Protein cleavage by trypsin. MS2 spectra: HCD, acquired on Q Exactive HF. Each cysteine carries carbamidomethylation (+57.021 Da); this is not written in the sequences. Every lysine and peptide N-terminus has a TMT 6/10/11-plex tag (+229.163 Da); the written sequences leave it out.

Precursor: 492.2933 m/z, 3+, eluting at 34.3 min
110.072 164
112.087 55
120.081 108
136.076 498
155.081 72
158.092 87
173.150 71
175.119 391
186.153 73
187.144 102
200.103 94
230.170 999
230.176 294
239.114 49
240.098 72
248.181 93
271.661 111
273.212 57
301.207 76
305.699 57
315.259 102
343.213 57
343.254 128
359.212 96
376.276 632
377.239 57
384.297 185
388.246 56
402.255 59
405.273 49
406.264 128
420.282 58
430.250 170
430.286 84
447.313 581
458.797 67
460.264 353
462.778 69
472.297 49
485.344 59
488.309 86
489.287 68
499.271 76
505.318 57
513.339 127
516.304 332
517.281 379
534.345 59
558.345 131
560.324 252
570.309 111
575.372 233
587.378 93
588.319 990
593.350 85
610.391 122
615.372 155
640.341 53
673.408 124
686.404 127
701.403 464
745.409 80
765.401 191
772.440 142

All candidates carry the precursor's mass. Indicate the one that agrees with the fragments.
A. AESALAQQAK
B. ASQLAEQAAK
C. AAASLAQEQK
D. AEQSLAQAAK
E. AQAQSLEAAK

The answer is A. Looking at matched b and y ions, we get 9 for A, 5 for B, 2 for C, 4 for D and 3 for E.

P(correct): 0.99
Peak annotations: 230.170 intact tag | 588.319 b4 | 376.276 y1 | 447.313 y2 | 701.403 b5 | 517.281 b3 | 560.324 a4 | 575.372 y3 | 430.250 b2 | 772.440 b6 | 558.345 y3-NH3 | 686.404 y4-NH3 | 673.408 a5 | 570.309 b4-H2O | 430.286 y2-NH3 | 301.207 b1 | 499.271 b3-H2O | 489.287 a3 | 402.255 a2 | 273.212 a1